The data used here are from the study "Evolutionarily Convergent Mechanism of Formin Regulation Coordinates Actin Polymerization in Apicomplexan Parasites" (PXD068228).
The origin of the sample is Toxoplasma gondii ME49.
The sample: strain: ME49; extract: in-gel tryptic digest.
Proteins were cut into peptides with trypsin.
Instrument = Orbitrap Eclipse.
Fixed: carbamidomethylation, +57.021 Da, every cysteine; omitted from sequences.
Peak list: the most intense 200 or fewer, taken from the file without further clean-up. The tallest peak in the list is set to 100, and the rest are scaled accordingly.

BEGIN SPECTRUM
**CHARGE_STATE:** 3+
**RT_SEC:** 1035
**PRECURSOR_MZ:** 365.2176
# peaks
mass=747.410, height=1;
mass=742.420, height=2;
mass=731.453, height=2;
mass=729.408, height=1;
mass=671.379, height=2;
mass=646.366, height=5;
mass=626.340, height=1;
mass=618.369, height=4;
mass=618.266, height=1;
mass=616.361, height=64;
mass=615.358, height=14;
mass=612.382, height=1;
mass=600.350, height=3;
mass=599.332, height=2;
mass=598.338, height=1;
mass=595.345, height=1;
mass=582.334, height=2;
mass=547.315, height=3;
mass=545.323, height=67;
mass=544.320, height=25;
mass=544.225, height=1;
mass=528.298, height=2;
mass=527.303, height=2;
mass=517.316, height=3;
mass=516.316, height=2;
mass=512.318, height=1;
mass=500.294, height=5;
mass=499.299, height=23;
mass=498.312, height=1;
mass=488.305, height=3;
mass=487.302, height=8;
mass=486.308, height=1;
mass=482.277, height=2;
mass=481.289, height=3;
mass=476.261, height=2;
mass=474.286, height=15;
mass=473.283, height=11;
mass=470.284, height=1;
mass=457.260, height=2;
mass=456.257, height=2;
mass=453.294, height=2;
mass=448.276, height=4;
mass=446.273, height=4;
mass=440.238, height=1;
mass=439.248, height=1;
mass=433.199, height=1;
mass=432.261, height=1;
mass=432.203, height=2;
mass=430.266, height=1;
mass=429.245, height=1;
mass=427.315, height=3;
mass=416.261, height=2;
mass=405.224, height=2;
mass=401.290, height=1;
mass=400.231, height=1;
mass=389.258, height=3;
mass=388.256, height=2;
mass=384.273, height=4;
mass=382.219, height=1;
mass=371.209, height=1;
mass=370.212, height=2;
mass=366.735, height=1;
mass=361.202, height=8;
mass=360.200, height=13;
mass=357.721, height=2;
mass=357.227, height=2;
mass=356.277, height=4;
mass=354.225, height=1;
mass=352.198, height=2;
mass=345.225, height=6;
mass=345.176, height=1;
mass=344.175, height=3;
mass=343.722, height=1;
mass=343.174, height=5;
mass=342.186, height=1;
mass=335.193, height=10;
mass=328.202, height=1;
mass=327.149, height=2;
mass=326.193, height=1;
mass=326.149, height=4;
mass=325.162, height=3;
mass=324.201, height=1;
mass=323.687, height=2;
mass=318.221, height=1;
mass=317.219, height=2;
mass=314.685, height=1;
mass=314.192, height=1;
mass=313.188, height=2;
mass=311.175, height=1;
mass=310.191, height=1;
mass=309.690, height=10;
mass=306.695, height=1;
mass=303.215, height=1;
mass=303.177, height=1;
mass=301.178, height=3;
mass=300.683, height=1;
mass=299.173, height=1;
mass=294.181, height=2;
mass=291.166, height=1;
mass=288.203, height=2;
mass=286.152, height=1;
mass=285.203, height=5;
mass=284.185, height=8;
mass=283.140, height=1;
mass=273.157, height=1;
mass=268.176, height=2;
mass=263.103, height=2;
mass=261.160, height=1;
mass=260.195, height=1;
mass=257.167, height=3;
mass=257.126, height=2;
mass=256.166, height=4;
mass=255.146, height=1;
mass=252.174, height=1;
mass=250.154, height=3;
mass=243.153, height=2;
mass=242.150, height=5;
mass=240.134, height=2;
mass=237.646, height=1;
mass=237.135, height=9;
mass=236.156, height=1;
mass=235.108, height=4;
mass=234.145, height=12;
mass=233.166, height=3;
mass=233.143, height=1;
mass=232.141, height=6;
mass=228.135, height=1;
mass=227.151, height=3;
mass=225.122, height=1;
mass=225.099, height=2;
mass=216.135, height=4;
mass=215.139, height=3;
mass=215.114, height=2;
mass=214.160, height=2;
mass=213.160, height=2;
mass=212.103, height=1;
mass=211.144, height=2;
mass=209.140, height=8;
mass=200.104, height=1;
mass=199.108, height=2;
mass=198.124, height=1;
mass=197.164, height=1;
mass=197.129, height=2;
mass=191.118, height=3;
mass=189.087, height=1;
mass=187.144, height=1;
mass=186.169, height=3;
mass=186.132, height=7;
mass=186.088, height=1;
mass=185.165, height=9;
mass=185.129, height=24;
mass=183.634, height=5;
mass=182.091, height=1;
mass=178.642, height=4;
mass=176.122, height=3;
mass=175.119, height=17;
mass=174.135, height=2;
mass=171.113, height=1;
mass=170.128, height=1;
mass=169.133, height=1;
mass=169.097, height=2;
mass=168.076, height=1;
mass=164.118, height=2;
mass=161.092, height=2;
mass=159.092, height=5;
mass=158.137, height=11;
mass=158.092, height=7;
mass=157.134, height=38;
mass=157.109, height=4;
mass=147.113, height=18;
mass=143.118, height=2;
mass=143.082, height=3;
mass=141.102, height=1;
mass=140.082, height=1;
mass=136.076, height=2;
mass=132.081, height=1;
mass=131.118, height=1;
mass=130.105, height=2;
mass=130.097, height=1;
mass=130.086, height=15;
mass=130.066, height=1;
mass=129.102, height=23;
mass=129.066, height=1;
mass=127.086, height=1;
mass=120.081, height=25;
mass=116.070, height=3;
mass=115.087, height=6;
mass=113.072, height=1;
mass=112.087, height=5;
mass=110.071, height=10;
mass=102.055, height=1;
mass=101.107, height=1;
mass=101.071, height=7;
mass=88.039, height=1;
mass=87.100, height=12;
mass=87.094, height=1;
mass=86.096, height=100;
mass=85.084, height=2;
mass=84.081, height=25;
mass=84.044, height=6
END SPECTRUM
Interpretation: RKVDFLTSK
Posterior probability: 0.99
Chemical formula: C49H84N14O14 | Calculated mass: 1092.6291 Da | Share of listed intensity explained: 34% | Bonds covered: 7 of 8 | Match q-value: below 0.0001 | Protein: RNA helicase (TGME49_250770, A0A125YLG2) | Protein's organism: Toxoplasma gondii | Observed mass: 1092.631 Da | Residues the ladder does not order: R1-K2
Fragment ions: 84.081 is imm(K-NH3); 85.084 is imm(K-NH3) iso1; 86.096 is imm(L/I); 87.100 is imm(L/I) iso1; 88.039 is imm(D); 101.107 is imm(K); 112.087 is imm(R-NH3); 120.081 is imm(F); 129.102 is y1-H2O; 130.086 is y1-NH3; 147.113 is y1; 159.092 is y3-H2O^2; 183.634 is b3-H2O^2; 216.135 is y2-H2O; 234.145 is y2; 250.154 is b4^2; 268.176 is b2-NH3; 285.203 is b2; 314.685 is b5-H2O^2; 323.687 is b5^2; 335.193 is y3; 356.277 is a3; 384.273 is b3; 405.224 is y7^2; 430.266 is y4-H2O; 448.276 is y4; 481.289 is b4-H2O; 482.277 is b4-NH3; 499.299 is b4; 595.345 is y5; 618.369 is a5; 646.366 is b5; 742.420 is b6-NH3